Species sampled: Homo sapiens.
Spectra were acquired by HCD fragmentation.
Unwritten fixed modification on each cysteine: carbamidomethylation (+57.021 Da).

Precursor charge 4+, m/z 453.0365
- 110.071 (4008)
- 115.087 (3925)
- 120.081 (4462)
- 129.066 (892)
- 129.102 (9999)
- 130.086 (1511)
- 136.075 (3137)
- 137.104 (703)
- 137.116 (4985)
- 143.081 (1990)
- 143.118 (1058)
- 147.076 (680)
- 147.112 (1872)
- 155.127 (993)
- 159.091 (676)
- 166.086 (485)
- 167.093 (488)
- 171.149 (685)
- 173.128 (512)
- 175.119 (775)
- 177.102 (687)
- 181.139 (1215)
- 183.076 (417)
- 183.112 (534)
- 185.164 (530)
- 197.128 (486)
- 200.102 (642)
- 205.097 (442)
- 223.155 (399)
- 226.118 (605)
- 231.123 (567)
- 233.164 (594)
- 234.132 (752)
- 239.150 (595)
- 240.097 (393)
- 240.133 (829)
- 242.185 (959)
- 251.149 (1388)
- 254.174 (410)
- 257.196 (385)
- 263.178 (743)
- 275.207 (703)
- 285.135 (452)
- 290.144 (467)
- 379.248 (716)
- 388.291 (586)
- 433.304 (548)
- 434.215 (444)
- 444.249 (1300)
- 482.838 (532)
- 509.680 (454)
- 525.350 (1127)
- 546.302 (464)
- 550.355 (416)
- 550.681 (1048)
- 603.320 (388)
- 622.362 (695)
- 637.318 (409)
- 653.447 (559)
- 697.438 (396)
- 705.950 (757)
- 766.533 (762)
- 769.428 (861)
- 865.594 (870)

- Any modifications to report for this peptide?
  No, none to report.

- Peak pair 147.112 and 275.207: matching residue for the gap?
  Observed 128.095, residue mass 128.095, matched to lysine (K).

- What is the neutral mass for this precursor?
  Taking the proton mass 1.00728 off the m/z and then multiplying by 4 gives 1808.117 Da.

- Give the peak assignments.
  m/z 129.102: y1-H2O
m/z 120.081: imm(F)
m/z 110.071: imm(H)
m/z 115.087: a2
m/z 143.081: b2
m/z 147.112: y1
m/z 130.086: y1-NH3
m/z 525.350: y4
m/z 865.594: y7
m/z 766.533: y6
m/z 705.950: y12++
m/z 263.178: y4++
m/z 275.207: y2
m/z 388.291: y3
m/z 653.447: y5
m/z 433.304: y7++
m/z 482.838: y8++
m/z 697.438: y12-NH3++
m/z 603.320: b6
m/z 257.196: y2-H2O

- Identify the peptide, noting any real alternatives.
  AAQKGFNKVVLKHLKK
Confidence in the match: firm

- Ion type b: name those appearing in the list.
  b2 and b6.

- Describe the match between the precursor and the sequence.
  Computed m/z 453.0360, giving +1.1 ppm error.

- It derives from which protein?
  DNA-dependent protein kinase catalytic subunit (PRKDC, P78527), residues 821 to 836.